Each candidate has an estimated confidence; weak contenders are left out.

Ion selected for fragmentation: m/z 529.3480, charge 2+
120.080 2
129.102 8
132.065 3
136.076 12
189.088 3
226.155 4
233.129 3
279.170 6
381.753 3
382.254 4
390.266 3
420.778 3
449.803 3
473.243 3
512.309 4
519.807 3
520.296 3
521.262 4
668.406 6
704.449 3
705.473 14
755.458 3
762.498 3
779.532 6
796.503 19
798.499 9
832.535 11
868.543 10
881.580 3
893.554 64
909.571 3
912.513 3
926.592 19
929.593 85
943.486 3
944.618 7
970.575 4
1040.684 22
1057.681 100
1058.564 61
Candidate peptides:
- KPKRVGIFL - high, 99%
Elemental formula: C51H88N14O10
Calculated monoisotopic mass: 1056.6808 Da
Mass error: +0.6 ppm
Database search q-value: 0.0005
Source protein: E3 ubiquitin-protein ligase TRIM39 (TRIM39, Q9HCM9)
Protein's organism: Homo sapiens
Measured neutral mass: 1056.681 Da
Ion assignments: imm. F 120.08 | b2+ 226.16 | y2+ 279.17 | b7-NH3++ 381.75 | internal-PKR 382.25 | b7++ 390.27 | y6+ 704.45 | b7-NH3+ 762.50 | b7+ 779.53 | y7+ 832.54 | b8-NH3+ 909.57 | b8+ 926.59 | y8+ 929.59 | prec+ 1057.68

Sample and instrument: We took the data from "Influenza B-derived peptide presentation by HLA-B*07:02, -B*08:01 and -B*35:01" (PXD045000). The sample was sourced from Homo sapiens. Sample conditions: strain: C1R.B*07:02; material: B-lymphoblastoid cells; genotype: transfected with HLA-B*07:02; treatment: uninfected; extract: HLA class I peptides immunopurified with W6/32 antibody; fraction: pool 3. A protease was not used on the sample before the peptides were measured. Note that the instrument was Q Exactive.